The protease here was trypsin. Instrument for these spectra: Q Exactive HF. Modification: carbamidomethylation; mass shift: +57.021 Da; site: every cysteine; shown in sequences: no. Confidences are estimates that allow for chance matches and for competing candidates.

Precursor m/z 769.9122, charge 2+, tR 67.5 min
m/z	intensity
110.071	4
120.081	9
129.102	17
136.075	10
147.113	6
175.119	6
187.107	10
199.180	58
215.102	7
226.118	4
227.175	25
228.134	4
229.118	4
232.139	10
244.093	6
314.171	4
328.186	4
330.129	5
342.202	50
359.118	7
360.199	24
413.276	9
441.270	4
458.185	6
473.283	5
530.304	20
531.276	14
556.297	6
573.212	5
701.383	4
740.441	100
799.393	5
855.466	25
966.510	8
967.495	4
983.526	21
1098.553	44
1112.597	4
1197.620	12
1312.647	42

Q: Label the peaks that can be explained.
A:
175.119,y1 +R
232.139,y2 +G
360.199,y3 +Q
473.283,y4 +I
530.304,y5 +G
740.441,y7 +PL
855.466,y8 +D
983.526,y9 +Q
1098.553,y10 +D
1197.620,y11 +V
1312.647,y12 +D
227.175,b2 +II
342.202,b3 +D
441.270,b4 +V
556.297,b5 +D
199.180,a2
413.276,a4
187.107,DV-CO internal
215.102,DV internal
229.118,ID internal
244.093,DQ internal
328.186,IDV internal
330.129,DVD internal
359.118,DQD internal
458.185,DVDQ internal

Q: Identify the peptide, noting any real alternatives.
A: IIDVDQDPLGIQGR
Certainty: confident

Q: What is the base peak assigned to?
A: Assignment for m/z 740.441: y7, i.e. the last 7 residues (PLGIQGR), charge 1+.

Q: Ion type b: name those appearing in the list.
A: b2, b3, b4 and b5.

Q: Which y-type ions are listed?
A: y1, y2, y3, y4, y5, y7, y8, y9, y10, y11 and y12.